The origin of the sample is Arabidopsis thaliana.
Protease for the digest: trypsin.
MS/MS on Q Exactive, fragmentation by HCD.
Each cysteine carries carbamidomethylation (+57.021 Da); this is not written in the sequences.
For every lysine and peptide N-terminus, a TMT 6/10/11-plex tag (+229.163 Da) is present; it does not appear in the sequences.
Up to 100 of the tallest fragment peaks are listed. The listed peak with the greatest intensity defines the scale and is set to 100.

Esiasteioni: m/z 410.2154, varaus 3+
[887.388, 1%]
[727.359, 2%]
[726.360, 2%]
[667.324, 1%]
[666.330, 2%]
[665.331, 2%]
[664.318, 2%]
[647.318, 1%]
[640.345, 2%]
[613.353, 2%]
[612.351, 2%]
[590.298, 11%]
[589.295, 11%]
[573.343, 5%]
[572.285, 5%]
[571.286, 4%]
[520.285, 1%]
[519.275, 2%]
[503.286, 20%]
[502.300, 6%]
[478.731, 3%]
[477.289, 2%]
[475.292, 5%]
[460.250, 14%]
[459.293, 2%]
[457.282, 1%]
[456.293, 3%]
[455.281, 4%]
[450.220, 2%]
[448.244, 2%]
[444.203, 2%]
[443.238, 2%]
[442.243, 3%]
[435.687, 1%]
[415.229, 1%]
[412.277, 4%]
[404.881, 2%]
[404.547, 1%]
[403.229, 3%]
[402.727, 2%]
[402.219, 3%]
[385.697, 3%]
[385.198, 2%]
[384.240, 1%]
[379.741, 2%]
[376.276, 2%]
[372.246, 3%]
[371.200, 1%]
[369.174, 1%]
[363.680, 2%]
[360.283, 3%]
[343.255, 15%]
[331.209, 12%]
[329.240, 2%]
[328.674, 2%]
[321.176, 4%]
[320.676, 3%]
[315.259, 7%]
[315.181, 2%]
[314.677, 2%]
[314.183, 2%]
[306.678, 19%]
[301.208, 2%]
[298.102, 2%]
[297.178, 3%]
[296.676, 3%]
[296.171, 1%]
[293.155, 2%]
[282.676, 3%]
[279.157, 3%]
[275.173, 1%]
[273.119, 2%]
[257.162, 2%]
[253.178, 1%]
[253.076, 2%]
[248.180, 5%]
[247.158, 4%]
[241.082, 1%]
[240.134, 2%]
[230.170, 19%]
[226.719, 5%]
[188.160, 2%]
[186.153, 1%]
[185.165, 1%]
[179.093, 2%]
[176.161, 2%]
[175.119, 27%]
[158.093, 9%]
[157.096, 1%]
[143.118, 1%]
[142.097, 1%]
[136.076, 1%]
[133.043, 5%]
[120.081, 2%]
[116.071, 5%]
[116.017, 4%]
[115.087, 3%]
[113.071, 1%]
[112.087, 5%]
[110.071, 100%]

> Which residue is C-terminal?
Arginine (R)

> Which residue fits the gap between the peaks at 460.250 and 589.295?
Here the gap is 129.045, a match for glutamate (E) with its residue mass of 129.043.

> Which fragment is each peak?
y1	175.119
y3	331.209
y4	460.250
y5	589.295
y6	726.360
y6++	363.680
b1	343.255
b2	503.286
b3	640.345
b3++	320.676
b4++	385.198
y1-NH3	158.093
y2-NH3	257.162
y3-NH3	314.183
y4-H2O	442.243
y5-H2O	571.286
a1	315.259
a2	475.292
a3	612.351
internal GV	157.096
internal CH	298.102
immonium H	110.071
immonium R-NH3	112.087
immonium C(cam)	133.043
cleaved tag	230.170

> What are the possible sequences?
ICHEEGVR
Probability correct: 90%

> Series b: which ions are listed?
b1, b2, b3 and b4.

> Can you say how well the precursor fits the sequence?
The expected m/z is 410.2150, making the error +0.9 ppm.

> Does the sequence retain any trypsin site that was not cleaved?
There are none.

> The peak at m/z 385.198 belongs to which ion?
m/z 385.198 is assigned as b4++, that is, the first 4 residues (ICHE), charge 2+.